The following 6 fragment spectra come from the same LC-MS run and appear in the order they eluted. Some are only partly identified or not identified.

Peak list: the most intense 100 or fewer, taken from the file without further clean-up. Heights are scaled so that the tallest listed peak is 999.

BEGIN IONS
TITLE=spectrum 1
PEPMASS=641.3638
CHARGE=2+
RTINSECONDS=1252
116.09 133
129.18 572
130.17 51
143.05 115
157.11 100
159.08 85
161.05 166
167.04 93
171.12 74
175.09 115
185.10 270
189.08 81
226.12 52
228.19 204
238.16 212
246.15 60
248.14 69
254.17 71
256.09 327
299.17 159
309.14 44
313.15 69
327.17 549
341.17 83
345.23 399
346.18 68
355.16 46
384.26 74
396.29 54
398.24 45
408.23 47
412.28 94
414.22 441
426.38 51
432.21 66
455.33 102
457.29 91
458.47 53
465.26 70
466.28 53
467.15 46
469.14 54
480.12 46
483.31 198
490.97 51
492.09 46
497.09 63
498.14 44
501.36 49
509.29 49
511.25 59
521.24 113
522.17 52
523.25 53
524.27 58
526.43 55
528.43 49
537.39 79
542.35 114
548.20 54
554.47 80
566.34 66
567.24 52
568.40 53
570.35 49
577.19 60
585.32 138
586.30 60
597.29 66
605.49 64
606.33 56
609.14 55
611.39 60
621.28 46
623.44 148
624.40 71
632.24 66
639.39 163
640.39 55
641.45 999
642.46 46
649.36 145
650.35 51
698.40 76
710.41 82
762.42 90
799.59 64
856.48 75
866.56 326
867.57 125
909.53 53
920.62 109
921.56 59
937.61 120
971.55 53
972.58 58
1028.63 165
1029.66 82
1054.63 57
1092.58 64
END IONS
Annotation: nothing assigned
Sequence: none found

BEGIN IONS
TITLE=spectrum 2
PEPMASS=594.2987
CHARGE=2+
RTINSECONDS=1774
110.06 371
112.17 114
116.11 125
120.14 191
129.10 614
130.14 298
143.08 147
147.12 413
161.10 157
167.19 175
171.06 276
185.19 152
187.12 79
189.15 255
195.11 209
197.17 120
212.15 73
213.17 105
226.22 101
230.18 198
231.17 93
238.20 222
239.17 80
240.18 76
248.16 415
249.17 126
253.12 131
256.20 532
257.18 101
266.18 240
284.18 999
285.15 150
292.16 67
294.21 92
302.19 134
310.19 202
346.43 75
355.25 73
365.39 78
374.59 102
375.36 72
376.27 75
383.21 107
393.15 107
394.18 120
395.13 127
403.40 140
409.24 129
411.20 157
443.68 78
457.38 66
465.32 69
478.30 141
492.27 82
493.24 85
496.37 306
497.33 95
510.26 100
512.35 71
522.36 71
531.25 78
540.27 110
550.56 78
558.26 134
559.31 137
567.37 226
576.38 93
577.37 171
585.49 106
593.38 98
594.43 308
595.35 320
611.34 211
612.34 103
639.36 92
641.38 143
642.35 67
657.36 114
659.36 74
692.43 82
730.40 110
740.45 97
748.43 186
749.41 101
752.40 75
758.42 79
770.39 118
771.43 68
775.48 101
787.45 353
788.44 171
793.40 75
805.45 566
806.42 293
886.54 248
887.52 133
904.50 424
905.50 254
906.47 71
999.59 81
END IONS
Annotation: y(1) +K = 147.12, y(2) +Y = 310.19, y(4) +AE = 510.26, y(6)²⁺ +FC[Carbamidomethyl] = 409.24, y(7) +S = 904.50, b(2) +VA = 171.06, b(3) +L = 284.18, y(1)-H2O = 129.10, y(2)-H2O = 292.16, y(4)-H2O = 492.27, y(4)-NH3 = 493.24, y(7)-H2O²⁺ = 443.68, b(3)-H2O = 266.18, a(2) = 143.08, a(3) = 256.20, parent-H2O²⁺ = 585.49, immonium F = 120.14, y(7) iso1 = 905.50
Sequence: VALSFC[Carbamidomethyl]AEYK, strong, 85%
Formula: C54H82N12O16S; Mass error: +11.4 ppm; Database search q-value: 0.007; Protein: Esag10 (BES15S01, G1CRN1)

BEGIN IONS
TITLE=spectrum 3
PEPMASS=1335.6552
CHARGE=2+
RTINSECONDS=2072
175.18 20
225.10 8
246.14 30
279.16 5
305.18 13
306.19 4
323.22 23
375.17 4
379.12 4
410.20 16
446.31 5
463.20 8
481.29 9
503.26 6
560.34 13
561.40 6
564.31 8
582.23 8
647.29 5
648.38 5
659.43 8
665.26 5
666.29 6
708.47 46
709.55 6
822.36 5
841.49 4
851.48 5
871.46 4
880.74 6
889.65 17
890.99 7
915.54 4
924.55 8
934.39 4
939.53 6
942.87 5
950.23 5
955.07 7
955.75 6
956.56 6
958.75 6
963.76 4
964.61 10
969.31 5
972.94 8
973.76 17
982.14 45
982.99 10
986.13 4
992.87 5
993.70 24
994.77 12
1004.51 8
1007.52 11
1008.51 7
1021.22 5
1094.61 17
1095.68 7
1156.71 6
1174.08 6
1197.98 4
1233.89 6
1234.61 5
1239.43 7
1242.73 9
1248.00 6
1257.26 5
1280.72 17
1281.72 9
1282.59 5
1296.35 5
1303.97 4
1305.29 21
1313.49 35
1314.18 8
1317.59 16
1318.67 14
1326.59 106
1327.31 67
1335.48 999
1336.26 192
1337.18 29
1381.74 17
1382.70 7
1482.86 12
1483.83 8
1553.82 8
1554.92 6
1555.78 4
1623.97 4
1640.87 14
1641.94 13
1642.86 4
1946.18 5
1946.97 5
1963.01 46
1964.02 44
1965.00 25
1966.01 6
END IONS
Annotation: nothing assigned
Sequence: no confident match

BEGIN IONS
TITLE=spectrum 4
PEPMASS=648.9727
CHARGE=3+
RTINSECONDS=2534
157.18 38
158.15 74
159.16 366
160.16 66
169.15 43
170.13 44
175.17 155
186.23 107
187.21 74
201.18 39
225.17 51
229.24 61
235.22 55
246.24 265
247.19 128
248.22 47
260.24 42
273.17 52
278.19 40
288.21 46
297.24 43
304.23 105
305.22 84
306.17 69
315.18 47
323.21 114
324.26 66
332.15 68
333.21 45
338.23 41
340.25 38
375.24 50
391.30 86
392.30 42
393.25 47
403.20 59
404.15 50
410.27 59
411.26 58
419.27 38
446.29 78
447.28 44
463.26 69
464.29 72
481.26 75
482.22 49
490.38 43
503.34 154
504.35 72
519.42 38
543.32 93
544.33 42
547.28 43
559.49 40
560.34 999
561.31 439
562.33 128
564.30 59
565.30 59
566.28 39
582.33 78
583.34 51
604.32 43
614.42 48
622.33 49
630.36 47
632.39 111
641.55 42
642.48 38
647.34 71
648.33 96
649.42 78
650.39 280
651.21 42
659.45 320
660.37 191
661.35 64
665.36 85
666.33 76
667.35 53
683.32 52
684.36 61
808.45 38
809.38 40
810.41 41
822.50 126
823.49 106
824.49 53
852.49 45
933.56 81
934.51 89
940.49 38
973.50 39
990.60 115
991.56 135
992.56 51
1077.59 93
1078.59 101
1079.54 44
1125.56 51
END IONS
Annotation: nothing assigned
Sequence: unassigned

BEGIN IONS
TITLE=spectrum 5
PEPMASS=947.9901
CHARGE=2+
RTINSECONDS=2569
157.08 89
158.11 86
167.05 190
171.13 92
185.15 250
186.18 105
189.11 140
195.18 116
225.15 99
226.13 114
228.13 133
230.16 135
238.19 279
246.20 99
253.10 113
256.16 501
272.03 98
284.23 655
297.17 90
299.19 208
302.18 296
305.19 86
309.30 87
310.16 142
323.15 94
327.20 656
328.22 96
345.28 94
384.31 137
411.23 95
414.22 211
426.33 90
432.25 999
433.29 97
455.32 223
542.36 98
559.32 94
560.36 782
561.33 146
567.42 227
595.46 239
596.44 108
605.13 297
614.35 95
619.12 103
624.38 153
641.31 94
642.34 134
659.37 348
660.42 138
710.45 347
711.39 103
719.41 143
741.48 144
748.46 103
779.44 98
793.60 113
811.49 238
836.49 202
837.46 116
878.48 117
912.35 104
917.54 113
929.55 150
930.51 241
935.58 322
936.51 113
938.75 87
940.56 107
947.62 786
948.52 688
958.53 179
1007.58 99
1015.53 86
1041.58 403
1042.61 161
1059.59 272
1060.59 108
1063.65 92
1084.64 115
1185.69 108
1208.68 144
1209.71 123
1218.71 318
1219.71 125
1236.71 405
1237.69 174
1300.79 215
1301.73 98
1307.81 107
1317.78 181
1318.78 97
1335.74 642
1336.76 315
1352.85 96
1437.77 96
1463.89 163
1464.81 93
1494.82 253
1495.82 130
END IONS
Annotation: y(2) +AR = 246.20, y(4) +DA = 432.25, y(5) +Q = 560.36, y(10) = 1185.69, b(6) = 710.45, b(11) = 1335.74, b(12) +Q = 1463.89, y(1)-H2O = 157.08, y(2)-H2O = 228.13, y(3)-H2O = 299.19, y(4)-H2O = 414.22, y(5)-H2O = 542.36, b(2)-H2O = 225.15, b(2)-NH3 = 226.13, b(3)-NH3 = 327.20, b(5)-H2O = 595.46, b(11)-H2O = 1317.78, y(4) iso1 = 433.29, y(5) iso1 = 561.33, b(6) iso1 = 711.39, b(11)-H2O iso1 = 1318.78, b(11) iso1 = 1336.76, b(12) iso1 = 1464.81
Sequence: [Gln->pyro-Glu]-QMTLRPRREPSQDAAR, weak, 45%

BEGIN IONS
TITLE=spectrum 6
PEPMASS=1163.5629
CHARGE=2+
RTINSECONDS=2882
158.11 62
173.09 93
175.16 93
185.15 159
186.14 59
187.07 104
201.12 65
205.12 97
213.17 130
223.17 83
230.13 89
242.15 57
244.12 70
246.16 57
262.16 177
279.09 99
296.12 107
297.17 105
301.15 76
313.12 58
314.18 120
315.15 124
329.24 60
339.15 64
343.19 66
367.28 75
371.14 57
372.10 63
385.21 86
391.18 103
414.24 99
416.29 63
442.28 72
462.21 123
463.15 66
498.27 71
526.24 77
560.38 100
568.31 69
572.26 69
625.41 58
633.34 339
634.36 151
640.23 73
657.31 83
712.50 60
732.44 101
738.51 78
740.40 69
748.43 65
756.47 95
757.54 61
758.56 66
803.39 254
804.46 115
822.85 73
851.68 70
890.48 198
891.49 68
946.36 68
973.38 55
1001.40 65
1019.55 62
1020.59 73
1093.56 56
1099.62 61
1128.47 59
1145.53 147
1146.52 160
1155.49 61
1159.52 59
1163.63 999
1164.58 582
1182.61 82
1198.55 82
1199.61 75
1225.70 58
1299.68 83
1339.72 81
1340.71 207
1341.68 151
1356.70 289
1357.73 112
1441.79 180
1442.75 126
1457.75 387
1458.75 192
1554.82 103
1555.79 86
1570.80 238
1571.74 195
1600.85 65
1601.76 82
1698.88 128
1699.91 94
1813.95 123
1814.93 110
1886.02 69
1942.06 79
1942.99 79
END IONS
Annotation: nothing assigned
Sequence: unknown

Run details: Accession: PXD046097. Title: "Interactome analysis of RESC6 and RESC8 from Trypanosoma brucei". The biological source of the sample is Trypanosoma brucei. Biotin labelling (100 µM, 20 min), mitochondrial isolation, streptavidin bead pulldown, SDS-aided on-bead precipitation and trypsin digestion; nano-LC on a 65 cm CSH C18 column, Orbitrap Fusion Lumos, DDA with HCD and ion trap MS2. Proteins were cut into peptides with trypsin. Mass spectrometer: Orbitrap Fusion Lumos. Fragmentation method: HCD. Fragments were measured at unit resolution, so match them within 0.5 m/z.